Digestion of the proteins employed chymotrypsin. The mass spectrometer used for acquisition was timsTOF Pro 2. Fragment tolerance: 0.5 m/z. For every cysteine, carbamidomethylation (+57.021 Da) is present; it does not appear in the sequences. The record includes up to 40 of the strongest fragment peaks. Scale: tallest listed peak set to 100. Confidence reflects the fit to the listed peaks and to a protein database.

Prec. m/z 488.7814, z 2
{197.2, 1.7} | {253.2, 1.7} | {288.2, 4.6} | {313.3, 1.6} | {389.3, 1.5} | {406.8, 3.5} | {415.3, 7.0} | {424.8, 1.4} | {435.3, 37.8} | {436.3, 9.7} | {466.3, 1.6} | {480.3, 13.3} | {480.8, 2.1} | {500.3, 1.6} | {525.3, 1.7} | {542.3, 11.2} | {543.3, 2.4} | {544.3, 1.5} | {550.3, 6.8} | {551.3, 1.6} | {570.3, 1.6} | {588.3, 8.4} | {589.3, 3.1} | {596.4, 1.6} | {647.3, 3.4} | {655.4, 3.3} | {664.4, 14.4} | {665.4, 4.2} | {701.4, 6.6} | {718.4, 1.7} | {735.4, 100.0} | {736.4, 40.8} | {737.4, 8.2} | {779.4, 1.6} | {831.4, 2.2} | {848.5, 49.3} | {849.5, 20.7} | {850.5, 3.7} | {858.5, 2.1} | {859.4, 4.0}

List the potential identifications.
KIANDIRF
Certainty: 99%
Other candidates: nothing close

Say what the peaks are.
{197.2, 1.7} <n/a> | {253.2, 1.7} <n/a> | {288.2, 4.6} <n/a> | {313.3, 1.6} <b3> | {389.3, 1.5} <n/a> | {406.8, 3.5} <n/a> | {415.3, 7.0} <n/a> | {424.8, 1.4} <n/a> | {435.3, 37.8} <y3> | {436.3, 9.7} <y3 iso1> | {466.3, 1.6} <n/a> | {480.3, 13.3} <n/a> | {480.8, 2.1} <n/a> | {500.3, 1.6} <n/a> | {525.3, 1.7} <n/a> | {542.3, 11.2} <b5> | {543.3, 2.4} <b5 iso1> | {544.3, 1.5} <n/a> | {550.3, 6.8} <y4> | {551.3, 1.6} <y4 iso1> | {570.3, 1.6} <n/a> | {588.3, 8.4} <n/a> | {589.3, 3.1} <n/a> | {596.4, 1.6} <n/a> | {647.3, 3.4} <y5-NH3> | {655.4, 3.3} <b6> | {664.4, 14.4} <y5> | {665.4, 4.2} <y5 iso1> | {701.4, 6.6} <n/a> | {718.4, 1.7} <n/a> | {735.4, 100.0} <y6> | {736.4, 40.8} <y6 iso1> | {737.4, 8.2} <n/a> | {779.4, 1.6} <n/a> | {831.4, 2.2} <y7-NH3> | {848.5, 49.3} <y7> | {849.5, 20.7} <y7 iso1> | {850.5, 3.7} <n/a> | {858.5, 2.1} <n/a> | {859.4, 4.0} <n/a>